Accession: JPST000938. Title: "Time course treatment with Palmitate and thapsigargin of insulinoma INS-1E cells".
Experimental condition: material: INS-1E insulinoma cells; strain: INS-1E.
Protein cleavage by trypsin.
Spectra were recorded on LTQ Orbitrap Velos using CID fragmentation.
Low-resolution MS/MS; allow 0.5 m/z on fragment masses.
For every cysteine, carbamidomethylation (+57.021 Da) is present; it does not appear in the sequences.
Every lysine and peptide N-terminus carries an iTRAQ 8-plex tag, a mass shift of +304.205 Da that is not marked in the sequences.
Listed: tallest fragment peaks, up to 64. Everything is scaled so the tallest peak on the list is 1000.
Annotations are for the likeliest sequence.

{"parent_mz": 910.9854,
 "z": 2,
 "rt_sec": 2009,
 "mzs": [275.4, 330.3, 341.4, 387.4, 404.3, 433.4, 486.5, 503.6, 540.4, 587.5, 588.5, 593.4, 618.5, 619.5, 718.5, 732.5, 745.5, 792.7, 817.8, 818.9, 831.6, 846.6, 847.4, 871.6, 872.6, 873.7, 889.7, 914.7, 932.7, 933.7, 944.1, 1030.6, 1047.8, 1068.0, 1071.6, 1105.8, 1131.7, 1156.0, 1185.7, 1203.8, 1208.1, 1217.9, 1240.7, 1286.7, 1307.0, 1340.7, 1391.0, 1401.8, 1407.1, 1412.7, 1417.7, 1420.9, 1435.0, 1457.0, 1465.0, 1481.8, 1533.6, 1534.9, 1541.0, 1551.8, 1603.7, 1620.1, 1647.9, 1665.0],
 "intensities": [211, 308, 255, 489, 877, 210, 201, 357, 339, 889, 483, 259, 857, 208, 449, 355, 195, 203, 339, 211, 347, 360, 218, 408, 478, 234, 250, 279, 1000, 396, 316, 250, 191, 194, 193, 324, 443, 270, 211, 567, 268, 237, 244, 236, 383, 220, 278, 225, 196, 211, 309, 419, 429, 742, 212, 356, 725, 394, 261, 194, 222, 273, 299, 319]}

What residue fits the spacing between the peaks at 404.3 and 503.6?
Taking the difference yields 99.3, in agreement with valine (V), residue mass 99.1.

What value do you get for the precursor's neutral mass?
The neutral mass is 1819.956 Da, from (m/z − 1.00728) × 2.

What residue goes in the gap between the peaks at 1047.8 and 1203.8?
The observed gap, 156.0, agrees with the residue mass of arginine (R), 156.1.

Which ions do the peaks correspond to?
387.4 y3; 587.5 y5; 932.7 y8; 1047.8 y9; 1203.8 y10; 1417.7 y12; 404.3 b1; 503.6 b2; 618.5 b3; 889.7 b5; 1105.8 b7; 1435.0 b10; 914.7 y8-H2O; 1030.6 y9-NH3; 1185.7 y10-H2O; 593.4 y10-H2O^2; 871.6 b5-H2O; 872.6 b5-NH3; 1217.9 b8-NH3; 619.5 b3 13C; 873.7 b5-NH3 13C; 933.7 y8 13C

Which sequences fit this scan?
VVDRDSEEAEVIR, very strong, 99%

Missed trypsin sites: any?
1; cleavage was missed after R4.

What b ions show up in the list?
b1, b2, b3, b5, b7 and b10.

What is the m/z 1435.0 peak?
At m/z 1435.0: b10, corresponding to the first 10 residues (VVDRDSEEAE), charge 1+.